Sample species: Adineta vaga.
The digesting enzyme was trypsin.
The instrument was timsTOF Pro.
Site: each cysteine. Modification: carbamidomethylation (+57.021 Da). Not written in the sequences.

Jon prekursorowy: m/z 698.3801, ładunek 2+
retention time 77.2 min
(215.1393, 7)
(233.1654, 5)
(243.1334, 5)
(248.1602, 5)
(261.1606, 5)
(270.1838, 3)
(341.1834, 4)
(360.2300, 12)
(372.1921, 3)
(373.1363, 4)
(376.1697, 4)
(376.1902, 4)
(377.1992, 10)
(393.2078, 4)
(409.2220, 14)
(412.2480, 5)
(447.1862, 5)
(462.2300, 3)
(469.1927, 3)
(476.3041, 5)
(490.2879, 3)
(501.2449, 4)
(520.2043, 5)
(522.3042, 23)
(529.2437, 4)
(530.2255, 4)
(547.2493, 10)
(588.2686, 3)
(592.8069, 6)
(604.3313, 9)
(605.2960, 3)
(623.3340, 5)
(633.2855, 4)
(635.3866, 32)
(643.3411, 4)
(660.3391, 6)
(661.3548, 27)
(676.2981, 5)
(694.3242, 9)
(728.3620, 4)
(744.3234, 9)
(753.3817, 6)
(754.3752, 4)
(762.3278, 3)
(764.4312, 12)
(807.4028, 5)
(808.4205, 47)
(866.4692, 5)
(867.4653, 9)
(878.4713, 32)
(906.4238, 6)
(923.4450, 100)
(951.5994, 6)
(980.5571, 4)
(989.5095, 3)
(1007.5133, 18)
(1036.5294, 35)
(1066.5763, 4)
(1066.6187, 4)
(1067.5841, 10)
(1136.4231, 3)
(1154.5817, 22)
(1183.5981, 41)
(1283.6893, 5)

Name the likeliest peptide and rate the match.
IVFIDFGNIETK
Confidence: very strong, 99%

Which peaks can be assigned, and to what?
215.1393: int IE-CO; 233.1654: int FI-CO; 243.1334: int IE; 248.1602: y2; 261.1606: int FI; 360.2300: b3; 377.1992: y3; 462.2300: y8^2+; 490.2879: y4; 604.3313: y5; 643.3411: y6-H2O; 661.3548: y6; 808.4205: y7; 906.4238: y8-NH3; 923.4450: y8; 1036.5294: y9; 1183.5981: y10

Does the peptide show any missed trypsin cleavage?
No.

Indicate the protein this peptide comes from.
Tudor domain-containing protein (EDS130_LOCUS8752, A0A815Y364, Adineta ricciae), residues 378 to 389 (other genes whose proteins hold it: 5).

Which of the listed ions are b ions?
b3.